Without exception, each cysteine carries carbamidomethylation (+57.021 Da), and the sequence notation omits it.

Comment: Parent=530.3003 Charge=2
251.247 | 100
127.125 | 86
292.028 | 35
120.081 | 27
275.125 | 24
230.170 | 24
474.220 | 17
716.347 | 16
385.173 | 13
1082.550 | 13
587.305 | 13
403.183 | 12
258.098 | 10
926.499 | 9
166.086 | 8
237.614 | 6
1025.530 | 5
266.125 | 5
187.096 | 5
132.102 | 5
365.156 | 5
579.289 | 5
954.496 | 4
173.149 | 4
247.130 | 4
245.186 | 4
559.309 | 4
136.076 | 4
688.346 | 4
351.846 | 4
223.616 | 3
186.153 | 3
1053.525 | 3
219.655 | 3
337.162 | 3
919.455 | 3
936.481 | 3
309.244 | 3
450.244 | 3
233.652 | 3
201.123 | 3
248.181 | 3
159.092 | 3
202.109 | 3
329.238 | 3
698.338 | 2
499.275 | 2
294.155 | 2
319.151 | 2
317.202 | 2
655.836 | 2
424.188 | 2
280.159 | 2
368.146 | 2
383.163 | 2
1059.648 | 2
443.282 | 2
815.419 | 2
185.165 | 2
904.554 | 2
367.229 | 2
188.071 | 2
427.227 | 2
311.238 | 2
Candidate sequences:
1. HHQALEVLL | 99%
PTMs: none; Formula: C48H78N14O13; Theoretical neutral mass: 1058.5873 Da; Share of listed intensity explained: 24%; Cleavages seen: 7 of 8; Order not fixed by the main ion series: none
Assigned peaks: 132.10 [y1] | 245.19 [y2] | 275.13 [b2] | 403.18 [b3] | 474.22 [b4] | 237.61 [b4 2+] | 587.31 [b5] | 294.16 [b5 2+] | 716.35 [b6] | 815.42 [b7] | 385.17 [b3-H2O] | 698.34 [b6-H2O] | 247.13 [a2] | 559.31 [a5] | 337.16 [internal-HQA] | 450.24 [internal-HQAL]

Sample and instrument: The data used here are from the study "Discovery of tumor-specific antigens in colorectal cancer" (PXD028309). The origin of the sample is Homo sapiens. Sample conditions: material: colon tissue (tumor and matched normal adjacent tissue); clinical group: colorectal cancer patient; extract: MHC class I immunoprecipitation (W6/32); tmt channels: normal adjacent tissue (126) and tumor (127N). These peptides were analyzed without prior protease digestion. The spectra were recorded on Orbitrap Exploris 480.